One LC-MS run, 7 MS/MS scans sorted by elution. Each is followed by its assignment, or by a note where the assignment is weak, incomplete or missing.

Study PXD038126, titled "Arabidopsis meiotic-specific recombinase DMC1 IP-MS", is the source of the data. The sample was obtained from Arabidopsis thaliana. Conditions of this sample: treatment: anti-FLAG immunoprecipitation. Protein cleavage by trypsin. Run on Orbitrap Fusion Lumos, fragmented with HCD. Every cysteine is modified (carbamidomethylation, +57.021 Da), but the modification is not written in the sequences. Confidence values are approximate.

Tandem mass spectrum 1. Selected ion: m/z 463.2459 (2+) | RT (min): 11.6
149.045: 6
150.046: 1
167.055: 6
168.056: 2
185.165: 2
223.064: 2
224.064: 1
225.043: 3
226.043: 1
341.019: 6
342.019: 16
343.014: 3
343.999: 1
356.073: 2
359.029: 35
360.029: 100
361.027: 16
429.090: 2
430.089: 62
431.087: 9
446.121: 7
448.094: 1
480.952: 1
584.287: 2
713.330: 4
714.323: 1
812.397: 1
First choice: IVEQGSHR
Assignment confidence: 0.75
Identified fragments: {"y5": 584.287, "y6 +E": 713.330, "y7 +V": 812.397, "a2": 185.165}

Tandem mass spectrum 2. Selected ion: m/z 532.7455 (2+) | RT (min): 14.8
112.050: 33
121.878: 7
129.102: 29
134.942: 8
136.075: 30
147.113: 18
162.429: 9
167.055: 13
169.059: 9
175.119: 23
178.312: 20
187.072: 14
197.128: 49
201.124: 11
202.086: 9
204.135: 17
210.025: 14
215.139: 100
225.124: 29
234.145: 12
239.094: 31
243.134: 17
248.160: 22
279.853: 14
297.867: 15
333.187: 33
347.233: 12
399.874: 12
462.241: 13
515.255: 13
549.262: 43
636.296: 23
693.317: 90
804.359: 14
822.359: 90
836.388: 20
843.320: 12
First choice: ELEGSSEGTR
Assignment confidence: 0.98
Theoretical neutral mass: 1063.4782 Da
Identified fragments: {"y1 +R": 175.119, "y3 +GT": 333.187, "y5 +SE": 549.262, "y6 +S": 636.296, "y7 +G": 693.317, "y8 +E": 822.359, "b2 +EL": 243.134, "b2-H2O": 225.124, "a2": 215.139, "EG-H2O internal": 169.059, "EG internal": 187.072}

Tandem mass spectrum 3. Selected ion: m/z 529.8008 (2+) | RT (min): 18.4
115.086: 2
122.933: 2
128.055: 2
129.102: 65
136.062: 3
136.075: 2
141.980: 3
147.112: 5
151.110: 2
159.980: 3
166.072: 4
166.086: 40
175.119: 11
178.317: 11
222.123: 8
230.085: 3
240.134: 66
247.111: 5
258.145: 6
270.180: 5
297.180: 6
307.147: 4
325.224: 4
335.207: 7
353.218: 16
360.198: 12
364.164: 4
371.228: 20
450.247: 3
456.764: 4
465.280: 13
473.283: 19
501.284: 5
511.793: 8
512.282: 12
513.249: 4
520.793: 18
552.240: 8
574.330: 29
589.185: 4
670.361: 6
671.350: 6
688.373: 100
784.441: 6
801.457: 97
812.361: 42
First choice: EKINTINAR
Assignment confidence: 0.99
Theoretical neutral mass: 1057.5880 Da
Identified fragments: {"y1 +R": 175.119, "y3 +NA": 360.198, "y4 +I": 473.283, "y5 +T": 574.330, "y6 +N": 688.373, "y7 +I": 801.457, "y8 2+ +K": 465.280, "b2 +EK": 258.145, "b3 +I": 371.228, "y6-H2O": 670.361, "y6-NH3": 671.350, "y8-NH3 2+": 456.764, "b2-H2O": 240.134, "b3-H2O": 353.218, "prec-H2O 2+": 520.793}

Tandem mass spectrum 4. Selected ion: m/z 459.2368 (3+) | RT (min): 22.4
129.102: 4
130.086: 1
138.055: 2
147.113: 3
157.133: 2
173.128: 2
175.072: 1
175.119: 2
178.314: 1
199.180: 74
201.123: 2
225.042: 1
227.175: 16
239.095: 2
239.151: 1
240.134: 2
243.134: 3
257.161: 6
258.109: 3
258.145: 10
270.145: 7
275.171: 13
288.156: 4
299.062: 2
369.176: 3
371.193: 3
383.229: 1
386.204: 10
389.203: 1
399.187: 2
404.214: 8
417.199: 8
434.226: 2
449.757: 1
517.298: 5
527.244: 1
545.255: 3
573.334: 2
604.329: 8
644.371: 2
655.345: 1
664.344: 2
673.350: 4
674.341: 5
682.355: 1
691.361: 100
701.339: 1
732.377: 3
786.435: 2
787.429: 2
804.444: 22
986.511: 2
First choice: no confident match

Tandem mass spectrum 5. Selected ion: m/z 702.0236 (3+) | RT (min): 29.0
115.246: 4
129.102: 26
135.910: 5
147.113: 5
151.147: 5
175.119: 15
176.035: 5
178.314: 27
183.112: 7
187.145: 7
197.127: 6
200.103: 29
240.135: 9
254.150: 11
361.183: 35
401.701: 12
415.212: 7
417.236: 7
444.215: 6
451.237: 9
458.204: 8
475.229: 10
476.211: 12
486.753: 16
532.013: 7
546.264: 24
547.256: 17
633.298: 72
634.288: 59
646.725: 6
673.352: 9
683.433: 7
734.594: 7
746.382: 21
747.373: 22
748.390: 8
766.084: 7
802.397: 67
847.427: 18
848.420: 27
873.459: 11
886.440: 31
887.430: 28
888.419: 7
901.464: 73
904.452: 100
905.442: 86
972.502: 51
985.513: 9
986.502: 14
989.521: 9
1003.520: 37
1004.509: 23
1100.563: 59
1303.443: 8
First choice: no confident match

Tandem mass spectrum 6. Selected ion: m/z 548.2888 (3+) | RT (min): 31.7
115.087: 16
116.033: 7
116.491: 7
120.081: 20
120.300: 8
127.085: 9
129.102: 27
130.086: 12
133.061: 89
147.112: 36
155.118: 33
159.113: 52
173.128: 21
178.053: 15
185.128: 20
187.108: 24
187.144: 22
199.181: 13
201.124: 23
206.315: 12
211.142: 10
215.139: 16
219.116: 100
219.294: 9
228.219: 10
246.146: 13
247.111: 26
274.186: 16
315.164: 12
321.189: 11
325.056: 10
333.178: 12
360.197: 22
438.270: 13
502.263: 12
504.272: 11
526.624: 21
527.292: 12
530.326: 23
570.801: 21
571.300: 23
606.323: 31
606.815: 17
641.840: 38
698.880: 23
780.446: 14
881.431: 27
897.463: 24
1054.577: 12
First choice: unknown

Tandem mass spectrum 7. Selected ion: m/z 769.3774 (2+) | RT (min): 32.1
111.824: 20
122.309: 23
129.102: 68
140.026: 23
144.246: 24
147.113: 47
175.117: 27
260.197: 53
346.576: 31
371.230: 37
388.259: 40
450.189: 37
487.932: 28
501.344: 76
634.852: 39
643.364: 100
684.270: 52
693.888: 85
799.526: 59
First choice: no peptide assigned